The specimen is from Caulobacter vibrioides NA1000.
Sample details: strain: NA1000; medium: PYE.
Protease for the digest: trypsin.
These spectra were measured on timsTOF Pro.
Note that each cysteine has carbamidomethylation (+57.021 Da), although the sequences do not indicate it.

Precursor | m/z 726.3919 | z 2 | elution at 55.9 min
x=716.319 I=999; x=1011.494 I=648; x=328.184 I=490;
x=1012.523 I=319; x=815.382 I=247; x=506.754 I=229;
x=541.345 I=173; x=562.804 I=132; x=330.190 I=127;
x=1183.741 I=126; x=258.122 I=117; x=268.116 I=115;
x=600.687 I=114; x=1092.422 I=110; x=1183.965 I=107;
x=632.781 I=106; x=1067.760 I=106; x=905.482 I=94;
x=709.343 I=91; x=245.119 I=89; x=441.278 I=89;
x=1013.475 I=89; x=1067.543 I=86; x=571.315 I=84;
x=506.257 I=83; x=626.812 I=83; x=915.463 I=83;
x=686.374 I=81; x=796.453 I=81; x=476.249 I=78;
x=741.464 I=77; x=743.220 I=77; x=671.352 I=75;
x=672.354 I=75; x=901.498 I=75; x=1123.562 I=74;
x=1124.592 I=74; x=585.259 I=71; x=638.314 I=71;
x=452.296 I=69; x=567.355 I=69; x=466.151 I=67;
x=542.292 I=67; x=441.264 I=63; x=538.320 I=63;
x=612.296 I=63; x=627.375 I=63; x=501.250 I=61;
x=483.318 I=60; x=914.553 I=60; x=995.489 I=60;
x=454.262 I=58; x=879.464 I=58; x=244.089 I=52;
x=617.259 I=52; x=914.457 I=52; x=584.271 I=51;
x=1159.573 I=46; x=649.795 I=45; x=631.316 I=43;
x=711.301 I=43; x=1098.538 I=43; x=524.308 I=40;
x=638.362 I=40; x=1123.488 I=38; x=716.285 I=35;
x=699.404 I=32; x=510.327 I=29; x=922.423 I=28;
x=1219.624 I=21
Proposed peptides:
  DVILPVVPMFHAN, 65%
Neutral mass: 1450.769 Da
Assigned peaks:
ion	m/z
y6	716.32
y7	815.38
y8	914.46
y9	1011.49
y9++	506.26
y10	1124.59
y10++	562.80
b3	328.18
b4	441.26
b5	538.32
a5	510.33
internal PVVPMF	671.35